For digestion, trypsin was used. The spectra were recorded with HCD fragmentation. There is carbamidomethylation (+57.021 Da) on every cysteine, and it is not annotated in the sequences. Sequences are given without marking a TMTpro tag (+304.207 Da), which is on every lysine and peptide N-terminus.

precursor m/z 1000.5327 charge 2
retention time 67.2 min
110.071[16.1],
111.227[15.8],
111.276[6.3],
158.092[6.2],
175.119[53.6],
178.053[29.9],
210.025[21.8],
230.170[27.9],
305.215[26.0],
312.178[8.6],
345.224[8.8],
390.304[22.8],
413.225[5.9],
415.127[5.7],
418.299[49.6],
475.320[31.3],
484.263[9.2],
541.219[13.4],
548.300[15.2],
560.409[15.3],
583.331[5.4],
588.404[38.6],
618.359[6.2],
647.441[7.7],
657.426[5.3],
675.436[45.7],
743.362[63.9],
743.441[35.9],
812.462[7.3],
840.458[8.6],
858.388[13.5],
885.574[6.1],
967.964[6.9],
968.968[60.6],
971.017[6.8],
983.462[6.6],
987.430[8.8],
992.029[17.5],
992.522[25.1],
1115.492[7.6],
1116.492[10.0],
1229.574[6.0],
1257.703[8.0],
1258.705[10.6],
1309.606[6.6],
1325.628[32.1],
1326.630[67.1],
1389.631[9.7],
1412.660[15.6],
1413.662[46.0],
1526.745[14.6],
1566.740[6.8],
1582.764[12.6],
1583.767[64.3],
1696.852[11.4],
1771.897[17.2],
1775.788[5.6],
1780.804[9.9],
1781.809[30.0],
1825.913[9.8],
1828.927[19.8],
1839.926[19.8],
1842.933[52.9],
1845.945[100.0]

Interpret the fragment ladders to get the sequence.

The precursor has m/z 1000.5327 and charge 2+, which gives a neutral mass of 1999.051 Da.

y ions: C-terminus first, starting mass water plus a proton (19.018):
y1 175.119: +156.101 = R
y2 312.178: +137.059 = H
y3 413.225: +101.047 = T
y4 484.263: +71.038 = A
y5 583.331: +99.068 = V
y6 743.362: +160.031 = C(+57.02)
y7 858.388: +115.026 = D
y8 987.430: +129.042 = E
y9 1115.492: +128.062 = Q
y11 1325.628: +210.136 = a gap that could be L/I + P
y12 1412.660: +87.032 = S
y14 1582.764: +170.104 = a gap that could be A + V, or G + L/I
Beyond the last y ion, up to the whole peptide (MH+): 417.29 = L/I with the terminal +304.21

b ions read from the N-terminal end; the starting point is a proton (1.007):
b1 418.299: +417.292 = L/I with the terminal +304.21
b2 475.320: +57.021 = G
b3 588.404: +113.084 = L/I
b4 675.436: +87.032 = S
b6 885.574: +210.138 = a gap that could be L/I + P
b ion 1257.703: +372.129 = residues left unassigned

These singly charged ions give only part of the sequence: LGLS<210.138>QEDCVATHR. Leu and Ile weigh the same, so both are written L.

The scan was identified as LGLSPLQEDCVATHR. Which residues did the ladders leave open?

210.138: PL, 210.137 by calculation
Its calculated mass is 1999.048 Da, and the precursor gives 1999.051.

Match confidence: firm, 99%
Annotation:
- 110.071: imm(H)
- 158.092: y1-17
- 175.119: y1
- 305.215: whole tag
- 312.178: y2
- 390.304: a1
- 413.225: y3
- 418.299: b1
- 475.320: b2
- 484.263: y4
- 560.409: a3
- 583.331: y5
- 588.404: b3
- 647.441: a4
- 657.426: b4-18
- 675.436: b4
- 743.362: y6
- 858.388: y7
- 885.574: b6
- 987.430: y8
- 1115.492: y9
- 1116.492: y9 M+1
- 1257.703: b9
- 1258.705: b9 M+1
- 1325.628: y11
- 1412.660: y12
- 1582.764: y14